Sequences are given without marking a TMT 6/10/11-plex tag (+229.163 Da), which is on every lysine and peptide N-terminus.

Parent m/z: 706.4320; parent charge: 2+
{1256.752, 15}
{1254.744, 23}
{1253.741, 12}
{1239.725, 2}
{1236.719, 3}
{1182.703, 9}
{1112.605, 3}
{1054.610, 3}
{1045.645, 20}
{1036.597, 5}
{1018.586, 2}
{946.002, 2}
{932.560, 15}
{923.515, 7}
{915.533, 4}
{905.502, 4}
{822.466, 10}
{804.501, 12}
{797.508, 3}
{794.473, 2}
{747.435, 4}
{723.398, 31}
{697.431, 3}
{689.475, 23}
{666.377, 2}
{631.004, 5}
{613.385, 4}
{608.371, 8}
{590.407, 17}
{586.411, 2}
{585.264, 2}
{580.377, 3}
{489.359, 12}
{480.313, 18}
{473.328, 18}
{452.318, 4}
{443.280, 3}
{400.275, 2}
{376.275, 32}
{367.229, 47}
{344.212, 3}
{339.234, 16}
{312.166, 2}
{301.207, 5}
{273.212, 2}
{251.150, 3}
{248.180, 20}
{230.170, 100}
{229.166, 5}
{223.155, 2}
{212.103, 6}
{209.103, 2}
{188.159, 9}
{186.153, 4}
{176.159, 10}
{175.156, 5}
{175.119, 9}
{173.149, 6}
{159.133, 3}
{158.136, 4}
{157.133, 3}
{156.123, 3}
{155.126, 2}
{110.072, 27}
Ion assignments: 230.170 intact tag | 367.229 b1 | 376.275 y1 | 723.398 b4 | 110.072 imm. H | 689.475 y4 | 1045.645 y7 | 480.313 b2 | 590.407 y3 | 339.234 a1 | 932.560 y6 | 489.359 y2 | 804.501 y5 | 822.466 b5 | 608.371 b3 | 923.515 b6 | 1036.597 b7 | 452.318 a2 | 905.502 b6-H2O | 915.533 y6-NH3 | 697.431 precursor-H2O 2+ | 580.377 a3 | 794.473 a5 | 1018.586 b7-H2O
Matches:
- HLQDVTLK 0.99
Modified residues: only the fixed ones
Calculated monoisotopic mass: 1410.8600 Da
Explained intensity: 65%
Cleavages seen: 7 of 7
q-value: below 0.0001
From protein: Titin (TTN, A0A5F5PKC5)
Position in protein: 8609-8616
Species: Equus caballus
Stretches of unproven order: none

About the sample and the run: organism=Equus caballus. Snap-frozen gluteal muscle in RIPA buffer; FASP trypsin digest; C18 desalting; TMT10 labelling, pooled; OFFGEL fractionation into 12 fractions; EASY-nLC 1200 C18 nano-LC; Q Exactive HF-X, top 20 HCD. Sample conditions: strain: Warmblood; material: gluteus medius muscle; mixed groups: myofibrillar myopathy and control horses in one TMT10 set; extract: RIPA buffer protein extract, tryptic peptides. Peptides were generated by digestion with trypsin.